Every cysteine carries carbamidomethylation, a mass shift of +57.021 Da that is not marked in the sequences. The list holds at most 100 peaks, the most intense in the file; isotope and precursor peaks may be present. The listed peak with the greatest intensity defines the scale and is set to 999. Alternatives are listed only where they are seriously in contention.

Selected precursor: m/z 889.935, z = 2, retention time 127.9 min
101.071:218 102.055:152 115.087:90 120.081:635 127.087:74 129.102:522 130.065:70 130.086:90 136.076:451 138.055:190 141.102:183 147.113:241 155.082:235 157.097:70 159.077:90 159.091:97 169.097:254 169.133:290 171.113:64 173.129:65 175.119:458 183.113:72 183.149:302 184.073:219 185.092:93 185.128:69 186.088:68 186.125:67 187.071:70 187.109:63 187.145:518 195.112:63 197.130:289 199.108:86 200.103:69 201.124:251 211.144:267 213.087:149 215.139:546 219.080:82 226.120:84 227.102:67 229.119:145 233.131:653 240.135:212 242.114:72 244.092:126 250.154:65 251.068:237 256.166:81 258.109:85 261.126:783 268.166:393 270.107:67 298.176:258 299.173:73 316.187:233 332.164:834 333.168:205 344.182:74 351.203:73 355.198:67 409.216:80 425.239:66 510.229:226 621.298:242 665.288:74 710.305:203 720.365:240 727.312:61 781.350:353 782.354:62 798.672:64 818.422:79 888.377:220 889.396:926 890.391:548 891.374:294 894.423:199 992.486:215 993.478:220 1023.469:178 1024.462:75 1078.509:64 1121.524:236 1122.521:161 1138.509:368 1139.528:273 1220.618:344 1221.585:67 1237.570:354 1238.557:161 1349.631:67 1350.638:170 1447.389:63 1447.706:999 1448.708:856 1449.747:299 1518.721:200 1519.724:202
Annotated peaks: 175.119 y(1), 510.229 y(4), 710.305 y(6), 781.350 y(7), 894.423 y(8), 1023.469 y(9), 1138.509 y(10), 1237.570 y(11), 1350.638 y(12), 1447.706 y(13), 1518.721 y(14), 261.126 b(2), 332.164 b(3), 197.130 b(2)-CH4SO, 268.166 b(3)-CH4SO, 233.131 a(2), 256.166 IAA internal, 425.239 PLVD internal, 102.055 imm(E), 136.076 imm(Y), 333.168 b(3) M+1, 782.354 y(7) M+1, 1448.708 y(13) M+1, 1519.724 y(14) M+1
Best match: M[Oxidation]IAPLVDEIAAEYGDR - 99%
Monoisotopic mass: 1777.8557 Da | Explained intensity: 39% | Bonds covered: 11 of 15 | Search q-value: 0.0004 | Organism: Chlorella vulgaris

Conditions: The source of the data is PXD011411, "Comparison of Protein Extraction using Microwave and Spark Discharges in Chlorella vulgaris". This one is from Chlorella vulgaris. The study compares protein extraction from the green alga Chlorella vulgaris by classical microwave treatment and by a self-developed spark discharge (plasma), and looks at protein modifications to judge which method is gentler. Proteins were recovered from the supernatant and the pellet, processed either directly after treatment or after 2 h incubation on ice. Pellets bead-homogenised in TRIS/NaCl/TCEP buffer with CHAPS rinse; acetone precipitation, TCEP reduction, iodoacetamide alkylation, trypsin digestion, C18 stage-tip desalting; nano-LC reversed-phase C18 245 min gradient on Q Exactive, DDA Top10 HCD, label-free. Sample details: material: whole cells; treatment: spark discharge; extract: pellet; time: directly processed. Enzymatic digestion was performed using trypsin. The instrument was Q Exactive, and the fragmentation method was HCD.